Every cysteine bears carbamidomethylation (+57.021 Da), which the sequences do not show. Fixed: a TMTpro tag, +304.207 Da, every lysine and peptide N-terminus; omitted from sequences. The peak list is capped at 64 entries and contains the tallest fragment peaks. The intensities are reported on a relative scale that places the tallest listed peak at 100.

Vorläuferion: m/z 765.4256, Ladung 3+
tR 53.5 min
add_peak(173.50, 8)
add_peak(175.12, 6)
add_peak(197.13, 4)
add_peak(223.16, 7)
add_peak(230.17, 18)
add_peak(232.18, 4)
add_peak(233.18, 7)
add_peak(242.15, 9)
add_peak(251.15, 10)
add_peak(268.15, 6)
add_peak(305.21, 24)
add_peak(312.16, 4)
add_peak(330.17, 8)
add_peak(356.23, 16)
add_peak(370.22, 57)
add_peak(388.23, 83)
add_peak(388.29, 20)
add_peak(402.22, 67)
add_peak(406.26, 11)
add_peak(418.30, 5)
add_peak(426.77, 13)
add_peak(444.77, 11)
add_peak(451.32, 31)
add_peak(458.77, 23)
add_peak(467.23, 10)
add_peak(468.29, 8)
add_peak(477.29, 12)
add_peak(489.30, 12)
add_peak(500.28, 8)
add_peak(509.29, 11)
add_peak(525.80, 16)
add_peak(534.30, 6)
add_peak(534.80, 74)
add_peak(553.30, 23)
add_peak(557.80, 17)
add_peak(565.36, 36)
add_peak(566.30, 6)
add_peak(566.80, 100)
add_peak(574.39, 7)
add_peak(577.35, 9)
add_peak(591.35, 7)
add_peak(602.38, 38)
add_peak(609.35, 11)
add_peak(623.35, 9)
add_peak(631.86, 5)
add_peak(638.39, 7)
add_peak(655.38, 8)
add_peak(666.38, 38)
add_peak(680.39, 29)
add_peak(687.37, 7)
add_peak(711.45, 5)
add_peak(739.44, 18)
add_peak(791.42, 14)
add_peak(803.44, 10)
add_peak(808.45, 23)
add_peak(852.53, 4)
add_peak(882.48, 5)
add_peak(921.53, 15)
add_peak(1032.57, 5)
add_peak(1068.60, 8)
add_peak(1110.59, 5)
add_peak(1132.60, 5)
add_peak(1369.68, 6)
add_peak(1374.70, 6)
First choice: TM[+15.9949]LHLTDIQLQDNK
Chance of being right: 99%
PTMs: oxidation on M2
Precursor error: -2.1 ppm
Matched intensity: 59%
Protein match: Phosphatidylinositol-3-phosphatase SAC1 (Sacm1l, Q9ES21)
Position in protein: 103-116
Taxon: Rattus norvegicus
Precursor neutral mass: 2293.255 Da
Stretches of unproven order: none
Assignments: 451.32 = y1, 565.36 = y2, 680.39 = y3, 808.45 = y4, 921.53 = y5, 406.26 = b1, 553.30 = b2, 666.38 = b3, 803.44 = b4, 402.22 = b4(2+), 458.77 = b5(2+), 509.29 = b6(2+), 1132.60 = b7, 566.80 = b7(2+), 623.35 = b8(2+), 687.37 = b9(2+), 791.42 = y4-NH3, 1032.57 = y6-NH3, 489.30 = b2-CH4SO, 602.38 = b3-CH4SO, 739.44 = b4-CH4SO, 852.53 = b5-CH4SO, 500.28 = b6-H2O(2+), 1068.60 = b7-CH4SO, 557.80 = b7-H2O(2+), 638.39 = a3, 223.16 = LH-CO internal, 242.15 = IQ internal, 251.15 = LH internal, 312.16 = LTD-H2O internal, 330.17 = LTD internal, 467.23 = HLTD internal, 305.21 = tag ion

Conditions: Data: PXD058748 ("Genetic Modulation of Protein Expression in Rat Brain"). The biological source of the sample is Rattus norvegicus. Recorded for this sample: material: whole brain. Protease used: trypsin. The spectra come from Orbitrap Fusion, and fragmentation was by HCD.